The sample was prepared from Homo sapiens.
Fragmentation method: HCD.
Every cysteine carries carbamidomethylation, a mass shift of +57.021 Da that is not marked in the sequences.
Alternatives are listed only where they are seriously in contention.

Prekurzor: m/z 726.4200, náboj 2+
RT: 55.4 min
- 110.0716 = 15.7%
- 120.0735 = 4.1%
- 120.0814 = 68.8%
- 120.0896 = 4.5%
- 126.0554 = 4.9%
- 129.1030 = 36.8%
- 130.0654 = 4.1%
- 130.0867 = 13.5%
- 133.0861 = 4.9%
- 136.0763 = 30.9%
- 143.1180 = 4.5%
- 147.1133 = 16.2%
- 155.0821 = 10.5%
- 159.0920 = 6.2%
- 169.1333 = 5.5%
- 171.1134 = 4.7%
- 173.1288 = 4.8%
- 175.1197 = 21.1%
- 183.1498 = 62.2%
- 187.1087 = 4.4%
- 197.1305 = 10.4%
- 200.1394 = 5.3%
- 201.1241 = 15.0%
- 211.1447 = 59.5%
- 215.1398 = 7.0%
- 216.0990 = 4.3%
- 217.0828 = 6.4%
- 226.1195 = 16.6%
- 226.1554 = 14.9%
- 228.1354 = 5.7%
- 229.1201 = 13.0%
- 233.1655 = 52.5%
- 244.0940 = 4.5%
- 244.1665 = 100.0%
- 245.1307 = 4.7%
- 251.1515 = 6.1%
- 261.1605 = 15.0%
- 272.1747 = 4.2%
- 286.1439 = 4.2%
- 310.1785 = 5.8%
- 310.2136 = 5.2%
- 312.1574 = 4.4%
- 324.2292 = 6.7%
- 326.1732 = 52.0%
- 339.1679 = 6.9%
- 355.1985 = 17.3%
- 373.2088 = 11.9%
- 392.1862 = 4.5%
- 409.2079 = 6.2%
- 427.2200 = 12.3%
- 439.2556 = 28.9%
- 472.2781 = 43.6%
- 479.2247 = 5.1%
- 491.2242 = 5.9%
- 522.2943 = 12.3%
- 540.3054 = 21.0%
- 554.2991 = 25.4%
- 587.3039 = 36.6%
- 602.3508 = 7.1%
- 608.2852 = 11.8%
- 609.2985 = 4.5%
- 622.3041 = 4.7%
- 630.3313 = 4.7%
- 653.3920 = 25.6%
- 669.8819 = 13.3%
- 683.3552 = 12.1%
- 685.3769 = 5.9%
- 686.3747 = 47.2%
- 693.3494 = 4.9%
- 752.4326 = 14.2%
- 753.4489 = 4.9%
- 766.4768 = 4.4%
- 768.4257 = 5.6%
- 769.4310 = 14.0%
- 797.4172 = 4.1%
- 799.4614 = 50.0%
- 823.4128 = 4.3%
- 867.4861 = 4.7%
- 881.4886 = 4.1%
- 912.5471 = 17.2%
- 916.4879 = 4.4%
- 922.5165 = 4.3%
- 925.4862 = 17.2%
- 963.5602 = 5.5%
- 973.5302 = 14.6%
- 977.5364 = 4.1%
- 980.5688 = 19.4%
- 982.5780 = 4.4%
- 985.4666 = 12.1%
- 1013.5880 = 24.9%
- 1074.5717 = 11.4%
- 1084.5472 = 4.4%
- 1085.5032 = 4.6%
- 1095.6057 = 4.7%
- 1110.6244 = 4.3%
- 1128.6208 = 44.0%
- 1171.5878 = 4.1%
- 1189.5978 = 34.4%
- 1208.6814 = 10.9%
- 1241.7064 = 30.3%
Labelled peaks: 147.1133 = y1 +K, 244.1665 = y2 +P, 373.2088 = y3 +E, 472.2781 = y4 +V, 587.3039 = y5 +D, 686.3747 = y6 +V, 799.4614 = y7 +L, 912.5471 = y8 +L, 1013.5880 = y9 +T, 1128.6208 = y10 +D, 1241.7064 = y11 +L, 669.8819 = y12²⁺ +P, 211.1447 = b2 +LP, 324.2292 = b3 +L, 439.2556 = b4 +D, 540.3054 = b5 +T, 653.3920 = b6 +L, 766.4768 = b7 +L, 980.5688 = b9 +VD, 1208.6814 = b11 +VE, 129.1030 = y1-H2O, 130.0867 = y1-NH3, 226.1554 = y2-H2O, 355.1985 = y3-H2O, 522.2943 = b5-H2O, 183.1498 = a2, 197.1305 = int(TL-H2O), 201.1241 = int(LD-CO), 215.1398 = int(TL), 217.0828 = int(DT), 229.1201 = int(LD), 326.1732 = int(PLD), 427.2200 = int(PLDT)
Candidates, best first: {"LPLDTLLVDVEPK": "strong, 90%"}
Measured neutral mass: 1450.825 Da